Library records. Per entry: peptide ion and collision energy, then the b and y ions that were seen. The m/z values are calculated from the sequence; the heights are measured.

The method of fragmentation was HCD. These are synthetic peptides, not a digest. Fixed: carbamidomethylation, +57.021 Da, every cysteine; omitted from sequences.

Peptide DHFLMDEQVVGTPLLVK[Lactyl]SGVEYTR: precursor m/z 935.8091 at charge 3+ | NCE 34
175.119 999 y1
400.162 174 b3
724.362 258 y6
811.394 284 y7
1011.511 327 y8
1016.414 246 b8
1110.579 197 y9
1115.483 160 b9
1223.663 147 y10
1433.800 195 y12

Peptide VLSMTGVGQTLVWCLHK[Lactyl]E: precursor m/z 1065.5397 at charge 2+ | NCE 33
213.160 371 b2
300.192 609 b3
348.177 439 y2
485.235 999 y3

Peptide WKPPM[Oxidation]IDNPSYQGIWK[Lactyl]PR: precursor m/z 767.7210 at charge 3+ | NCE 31
158.094 147 b2^2
175.119 266 y1
255.147 98 b4^2
272.172 662 y2
315.182 319 b2
328.665 40 b5^2
329.687 120 y4^2
385.207 164 b6^2
472.288 286 y3
560.301 12 y8^2
656.323 17 b5
658.367 667 y4
673.316 82 b11^2
737.345 93 b12^2
765.856 78 b13^2
771.451 121 y5
822.398 67 b14^2
823.420 58 y13^2
828.473 999 y6
956.531 464 y7
998.476 58 b8
1015.496 30 b16^2
1119.595 203 y8
1182.561 85 b10
1206.627 117 y9
1303.679 35 y10
1345.625 38 b11
1417.722 22 y11
1530.705 16 b13

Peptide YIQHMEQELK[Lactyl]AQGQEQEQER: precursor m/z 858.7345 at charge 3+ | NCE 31
175.119 999 y1
277.155 52 b2
304.162 309 y2
345.164 8 y5^2
405.213 20 b3
409.686 82 y6^2
432.220 202 y3
465.711 52 b7^2
530.232 107 b8^2
561.263 222 y4
566.255 18 y9^2
586.774 224 b9^2
689.321 351 y5
758.374 152 y12^2
786.380 18 b12^2
802.355 117 b6
814.891 70 b13^2
818.364 424 y6
930.414 74 b7
946.422 141 y7
1003.444 866 y8
1007.470 183 b16^2
1059.456 526 b8
1071.992 14 b17^2
1085.495 44 y17^2
1131.503 333 y9
1172.541 407 b9
1200.542 60 b19^2
1202.540 473 y10
1372.657 208 b10
1402.656 29 y11
1443.694 42 b11
1515.740 22 y12

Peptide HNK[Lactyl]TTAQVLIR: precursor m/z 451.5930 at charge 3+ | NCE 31
175.119 999 y1
201.147 19 y3^2
226.616 46 b3^2
250.681 12 y4^2
252.109 116 b2
277.140 40 b4^2
288.203 570 y2
314.711 16 y5^2
327.664 42 b5^2
363.182 28 b6^2
401.287 619 y3
427.212 25 b7^2
452.225 685 b3
476.746 7 b8^2
500.355 518 y4
551.335 18 y9^2
553.273 151 b4
628.414 450 y5
654.321 154 b5
699.451 198 y6
725.358 103 b6
800.499 31 y7
853.416 156 b7
952.485 9 b8

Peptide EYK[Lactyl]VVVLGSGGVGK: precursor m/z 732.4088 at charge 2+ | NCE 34
147.113 310 y1
204.134 190 y2
293.113 43 b2
303.203 73 y3
360.224 113 y4
417.246 229 y5
493.229 764 b3
504.278 199 y6
561.299 747 y7
592.298 124 b4
674.383 705 y8
691.366 66 b5
773.452 710 y9
872.520 999 y10
971.588 578 y11
1171.704 108 y12

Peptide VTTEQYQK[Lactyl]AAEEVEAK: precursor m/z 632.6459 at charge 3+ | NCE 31
147.113 320 y1
201.123 602 b2
218.150 546 y2
223.634 73 y4^2
302.171 12 b3
446.261 266 y4
523.772 26 y9^2
525.759 47 b8^2
559.272 234 b5
561.277 100 b9^2
575.304 398 y5
704.346 556 y6
722.336 177 b6
775.373 932 b13^2
775.383 932 y7
846.420 999 y8
850.394 207 b7
1046.536 235 y9
1050.510 21 b8

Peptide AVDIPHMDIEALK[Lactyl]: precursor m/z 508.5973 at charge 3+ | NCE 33
110.071 86 y1^2
171.113 211 b2
286.140 70 b3
514.758 587 y8^2
532.298 61 y4
563.284 999 y9^2
619.826 16 y10^2
645.382 72 y5
677.340 88 y11^2
726.874 43 y12^2
760.409 128 y6
891.449 451 y7
1028.508 166 y8
1125.561 234 y9

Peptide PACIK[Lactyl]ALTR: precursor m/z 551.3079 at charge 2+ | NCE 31
169.097 505 b2
175.119 999 y1
276.167 115 y2
321.668 7 b5^2
357.186 4 b6^2
387.248 3 y6^2
389.251 103 y3
460.288 358 y4
660.404 531 y5
773.488 489 y6

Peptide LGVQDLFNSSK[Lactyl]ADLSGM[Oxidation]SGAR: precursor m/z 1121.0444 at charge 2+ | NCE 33
171.113 205 b2
175.119 369 y1
246.156 56 y2
270.181 340 b3
303.178 300 y3
390.210 417 y4
398.240 314 b4
513.267 870 b5
537.245 58 y5
594.266 449 y6
626.351 196 b6
681.298 682 y7
773.419 134 b7
794.383 786 y8
887.462 55 b8
909.409 632 y9
974.494 81 b9
980.447 937 y10
1180.563 443 y11
1261.642 52 b11
1267.595 677 y12
1354.627 846 y13
1468.670 999 y14
1615.738 674 y15
1647.822 83 b15
1728.822 160 y16
1843.849 172 y17